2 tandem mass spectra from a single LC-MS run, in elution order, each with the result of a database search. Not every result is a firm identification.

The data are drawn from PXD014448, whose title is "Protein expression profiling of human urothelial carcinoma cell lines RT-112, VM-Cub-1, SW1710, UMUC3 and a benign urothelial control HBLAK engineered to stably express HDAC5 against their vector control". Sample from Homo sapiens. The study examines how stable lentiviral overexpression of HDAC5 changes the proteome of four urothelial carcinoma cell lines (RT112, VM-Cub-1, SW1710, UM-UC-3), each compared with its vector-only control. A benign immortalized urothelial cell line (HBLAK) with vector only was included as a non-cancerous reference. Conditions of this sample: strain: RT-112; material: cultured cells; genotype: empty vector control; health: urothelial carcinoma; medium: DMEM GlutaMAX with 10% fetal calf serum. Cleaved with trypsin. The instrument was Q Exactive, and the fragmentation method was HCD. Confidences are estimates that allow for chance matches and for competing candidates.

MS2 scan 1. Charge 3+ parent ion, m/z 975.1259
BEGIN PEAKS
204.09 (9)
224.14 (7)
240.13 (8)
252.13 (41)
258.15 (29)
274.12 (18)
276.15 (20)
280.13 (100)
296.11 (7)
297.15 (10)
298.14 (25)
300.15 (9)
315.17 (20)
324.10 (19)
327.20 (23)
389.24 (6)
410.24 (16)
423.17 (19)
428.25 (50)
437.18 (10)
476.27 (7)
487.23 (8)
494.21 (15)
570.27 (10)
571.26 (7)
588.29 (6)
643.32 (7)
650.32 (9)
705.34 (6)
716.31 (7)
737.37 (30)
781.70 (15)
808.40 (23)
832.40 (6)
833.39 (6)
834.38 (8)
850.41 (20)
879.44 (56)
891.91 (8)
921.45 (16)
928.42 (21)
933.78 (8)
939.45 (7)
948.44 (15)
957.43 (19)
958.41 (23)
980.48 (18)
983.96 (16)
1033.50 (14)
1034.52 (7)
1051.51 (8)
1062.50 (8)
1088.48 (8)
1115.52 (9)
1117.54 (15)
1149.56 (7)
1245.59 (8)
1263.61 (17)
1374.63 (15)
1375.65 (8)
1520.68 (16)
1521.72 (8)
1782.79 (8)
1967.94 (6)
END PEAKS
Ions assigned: 737.37 -> y7 | 258.15 -> y2-H2O | 808.40 -> y8 | 276.15 -> y2 | 1263.61 -> b10-H2O | 1117.54 -> b9-NH3 | 300.15 -> b2 | 650.32 -> y6 | 834.38 -> b13++ | 476.27 -> y4 | 389.24 -> y3
Candidates: {"(+42.01)-EKLC(+57.02)YVALDFEQEMAM(+15.99)VASSSSLEK": "very weak", "(+42.01)-EKLC(+57.02)YVALDFEQEM(+15.99)AMVASSSSLEK": "very weak"}
Neutral mass: 2922.356 Da

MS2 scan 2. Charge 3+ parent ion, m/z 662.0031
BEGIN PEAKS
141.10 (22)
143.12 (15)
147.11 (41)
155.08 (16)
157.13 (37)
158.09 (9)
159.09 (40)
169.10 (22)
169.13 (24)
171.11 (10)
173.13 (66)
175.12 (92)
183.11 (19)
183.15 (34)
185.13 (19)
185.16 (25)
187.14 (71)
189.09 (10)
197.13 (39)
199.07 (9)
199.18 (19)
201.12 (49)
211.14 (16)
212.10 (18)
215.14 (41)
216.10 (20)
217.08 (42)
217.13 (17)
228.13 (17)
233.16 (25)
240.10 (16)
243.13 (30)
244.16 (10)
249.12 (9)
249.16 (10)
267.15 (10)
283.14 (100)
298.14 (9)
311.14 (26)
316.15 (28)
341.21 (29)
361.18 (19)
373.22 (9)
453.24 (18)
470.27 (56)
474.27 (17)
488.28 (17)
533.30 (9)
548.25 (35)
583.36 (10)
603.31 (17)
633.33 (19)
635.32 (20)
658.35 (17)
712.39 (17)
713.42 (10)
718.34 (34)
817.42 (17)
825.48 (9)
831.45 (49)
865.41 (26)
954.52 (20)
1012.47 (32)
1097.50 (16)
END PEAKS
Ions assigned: 175.12 -> y1 | 718.34 -> y6 | 341.21 -> b3 | 361.18 -> y3 | 228.13 -> b2 | 603.31 -> b5 | 817.42 -> y7 | 143.12 -> a1 | 171.11 -> b1 | 158.09 -> y1-NH3
Candidates: {"(+57.02)-IGLDFC(+57.02)KYLVLDEADR": "strong"}
Theoretical neutral mass: 1982.9772 Da
Neutral mass: 1982.987 Da